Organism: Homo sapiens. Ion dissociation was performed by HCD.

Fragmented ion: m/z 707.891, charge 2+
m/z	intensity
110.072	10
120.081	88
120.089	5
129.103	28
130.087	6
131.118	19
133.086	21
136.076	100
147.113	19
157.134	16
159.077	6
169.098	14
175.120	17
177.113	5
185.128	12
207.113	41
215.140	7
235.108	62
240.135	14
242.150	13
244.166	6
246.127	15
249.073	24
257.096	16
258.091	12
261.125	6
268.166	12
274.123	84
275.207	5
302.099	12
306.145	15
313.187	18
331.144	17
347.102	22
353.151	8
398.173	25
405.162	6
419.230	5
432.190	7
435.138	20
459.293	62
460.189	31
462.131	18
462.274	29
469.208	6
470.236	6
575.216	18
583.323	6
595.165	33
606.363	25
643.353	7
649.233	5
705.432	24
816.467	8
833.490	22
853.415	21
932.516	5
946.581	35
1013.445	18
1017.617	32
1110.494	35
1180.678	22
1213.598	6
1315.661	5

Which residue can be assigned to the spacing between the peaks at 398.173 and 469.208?
The residue matching the gap of 71.035 is alanine (A), residue mass 71.037.

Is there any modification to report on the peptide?
None.

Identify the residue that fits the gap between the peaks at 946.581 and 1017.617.
The gap comes to 71.036. The residue that fits is alanine (A), residue mass 71.037.

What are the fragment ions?
- 136.08: imm. Y
- 120.08: imm. F
- 235.11: b2
- 459.29: y4
- 207.11: a2
- 946.58: y8
- 1017.62: y9
- 129.10: y1-H2O
- 606.36: y5
- 398.17: b3
- 705.43: y6
- 1180.68: y10
- 833.49: y7
- 147.11: y1
- 313.19: internal ALQ
- 157.13: internal AL-CO
- 306.15: internal AYA
- 242.15: internal LQ
- 185.13: internal AL
- 816.47: y7-NH3
- 130.09: y1-NH3
- 469.21: b4
- 275.21: y2
- 419.23: internal AYAL

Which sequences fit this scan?
#1 YAYALQVFPSKK | 99%